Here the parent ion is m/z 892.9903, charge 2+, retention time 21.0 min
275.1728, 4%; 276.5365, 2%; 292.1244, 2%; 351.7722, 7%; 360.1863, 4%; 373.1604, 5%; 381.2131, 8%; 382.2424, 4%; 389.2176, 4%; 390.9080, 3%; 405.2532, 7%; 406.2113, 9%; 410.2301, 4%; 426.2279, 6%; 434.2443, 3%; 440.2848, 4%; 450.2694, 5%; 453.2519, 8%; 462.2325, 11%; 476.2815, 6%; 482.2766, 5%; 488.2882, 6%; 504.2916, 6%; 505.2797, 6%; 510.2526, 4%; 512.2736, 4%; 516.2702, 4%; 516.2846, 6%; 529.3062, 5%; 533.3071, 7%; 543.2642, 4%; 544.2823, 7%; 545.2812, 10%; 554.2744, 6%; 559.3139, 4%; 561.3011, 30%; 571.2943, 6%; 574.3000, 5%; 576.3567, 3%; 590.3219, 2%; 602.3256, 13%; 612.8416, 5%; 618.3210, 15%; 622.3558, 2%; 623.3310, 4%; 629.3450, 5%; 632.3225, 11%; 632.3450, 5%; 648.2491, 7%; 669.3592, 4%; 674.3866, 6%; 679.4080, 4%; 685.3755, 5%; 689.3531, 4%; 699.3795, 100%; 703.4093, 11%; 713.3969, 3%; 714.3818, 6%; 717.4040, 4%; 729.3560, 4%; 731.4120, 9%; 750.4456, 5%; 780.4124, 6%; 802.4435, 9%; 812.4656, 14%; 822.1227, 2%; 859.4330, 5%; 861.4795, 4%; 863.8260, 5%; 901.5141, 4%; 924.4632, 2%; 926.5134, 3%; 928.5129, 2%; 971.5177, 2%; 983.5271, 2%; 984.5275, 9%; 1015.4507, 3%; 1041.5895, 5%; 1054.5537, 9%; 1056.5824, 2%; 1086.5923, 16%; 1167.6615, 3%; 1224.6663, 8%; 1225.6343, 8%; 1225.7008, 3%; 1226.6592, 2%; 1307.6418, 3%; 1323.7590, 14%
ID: GLYQVGLAGNLPPVMQK (99%)
Modifications: none
Elemental formula: C81H133N21O22S
Calculated monoisotopic mass: 1783.9655 Da
Error: +0.3 ppm
Explained intensity: 51%
Cleavages seen: 12 of 16
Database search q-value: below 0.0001
Protein's organism: Akkermansia muciniphila
Neutral mass: 1783.966 Da
Residues whose order the peaks leave open: G1-Q4, Q16-K17
Assigned peaks:
699.3795  y6
561.3011  b5
1086.5923  b11
618.3210  b6
812.4656  y7
1323.7590  y13
602.3256  y5
462.2325  b4
703.4093  a7
1054.5537  y10
731.4120  b7
802.4435  b8
406.2113  y3
1224.6663  y12
544.2823  b5-NH3
533.3071  a5
505.2797  y4
714.3818  b7-NH3
612.8416  y12++
275.1728  y2
1167.6615  y11
926.5134  y8
713.3969  b7-H2O
983.5271  y9

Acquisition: Organism(s): Akkermansia muciniphila ATCC BAA-835. Peptides were generated by digestion with trypsin. Note that the instrument was timsTOF Pro.